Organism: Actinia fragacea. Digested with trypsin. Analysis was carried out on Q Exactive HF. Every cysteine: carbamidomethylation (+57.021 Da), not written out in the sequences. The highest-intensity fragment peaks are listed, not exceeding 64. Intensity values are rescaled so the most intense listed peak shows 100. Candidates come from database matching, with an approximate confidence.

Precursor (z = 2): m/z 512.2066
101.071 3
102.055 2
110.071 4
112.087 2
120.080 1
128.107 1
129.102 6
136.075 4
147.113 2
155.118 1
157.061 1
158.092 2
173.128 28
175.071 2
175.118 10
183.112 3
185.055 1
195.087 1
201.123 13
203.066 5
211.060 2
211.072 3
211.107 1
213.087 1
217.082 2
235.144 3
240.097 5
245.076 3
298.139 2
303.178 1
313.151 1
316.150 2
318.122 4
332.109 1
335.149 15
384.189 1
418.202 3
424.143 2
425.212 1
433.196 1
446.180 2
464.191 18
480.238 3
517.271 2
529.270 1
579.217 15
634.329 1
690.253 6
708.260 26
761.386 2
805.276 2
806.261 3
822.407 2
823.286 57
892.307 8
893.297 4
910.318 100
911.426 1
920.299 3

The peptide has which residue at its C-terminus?
Arginine, R.

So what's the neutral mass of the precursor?
1022.399 Da, found by subtracting 1.00728 from the m/z and multiplying the difference by 2.

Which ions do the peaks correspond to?
175.118 y1, 335.149 y2, 464.191 y3, 579.217 y4, 708.260 y5, 823.286 y6, 910.318 y7, 201.123 b2, 316.150 b3, 158.092 y1-NH3, 318.122 y2-NH3, 446.180 y3-H2O, 690.253 y5-H2O, 805.276 y6-H2O, 806.261 y6-NH3, 892.307 y7-H2O, 893.297 y7-NH3, 183.112 b2-H2O, 298.139 b3-H2O, 173.128 a2, 175.071 int. SD-CO, 185.055 int. SD-H2O, 203.066 int. SD, 217.082 int. DE-CO, 245.076 int. DE, 332.109 int. SDE, 102.055 imm. E, 112.087 imm. R-NH3

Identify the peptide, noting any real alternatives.
ISDEDECR (prob. 0.99)

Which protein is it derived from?
Uncharacterized protein LOC116296688 (LOC116296688, A0A6P8HZ90, Actinia tenebrosa), residues 951 to 958 (other genes whose proteins hold it: 1).

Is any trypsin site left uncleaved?
Zero missed sites.